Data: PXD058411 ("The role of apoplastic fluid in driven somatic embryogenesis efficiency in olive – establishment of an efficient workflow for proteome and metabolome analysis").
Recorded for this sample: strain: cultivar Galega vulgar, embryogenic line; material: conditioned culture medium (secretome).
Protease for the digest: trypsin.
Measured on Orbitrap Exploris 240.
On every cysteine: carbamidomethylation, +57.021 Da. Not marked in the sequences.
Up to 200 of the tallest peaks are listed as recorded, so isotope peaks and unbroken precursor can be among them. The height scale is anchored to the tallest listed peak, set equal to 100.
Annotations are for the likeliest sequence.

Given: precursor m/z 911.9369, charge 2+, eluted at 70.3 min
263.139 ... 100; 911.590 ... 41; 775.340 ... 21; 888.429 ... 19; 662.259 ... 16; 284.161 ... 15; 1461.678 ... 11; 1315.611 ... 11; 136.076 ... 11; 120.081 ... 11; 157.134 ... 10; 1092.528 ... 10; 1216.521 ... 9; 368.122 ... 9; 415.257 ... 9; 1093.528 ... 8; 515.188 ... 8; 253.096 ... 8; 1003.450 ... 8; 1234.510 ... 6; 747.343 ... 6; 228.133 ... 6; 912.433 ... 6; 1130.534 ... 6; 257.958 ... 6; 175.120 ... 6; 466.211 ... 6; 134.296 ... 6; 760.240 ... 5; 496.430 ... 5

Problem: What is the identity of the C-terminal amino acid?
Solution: F = phenylalanine.

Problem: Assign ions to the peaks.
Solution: y2 +PF = 263.139, b2 +DH = 253.096, b3 +D = 368.122, b4 +F = 515.188, b5 +F = 662.259, b6 +L = 775.340, b7 +L = 888.429, b8 +D = 1003.450, b13 = 1461.678, b11-H2O = 1216.521, b12-H2O = 1315.611, VQ internal = 228.133, imm(F) = 120.081

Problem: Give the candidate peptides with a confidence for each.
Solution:
1. DHDFFLLDGSSVQVPF	99%

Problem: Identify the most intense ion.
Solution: The peak at m/z 263.139 is the ion y2, which here means the last 2 residues (PF), charge 1+.

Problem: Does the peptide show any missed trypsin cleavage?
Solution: There are none.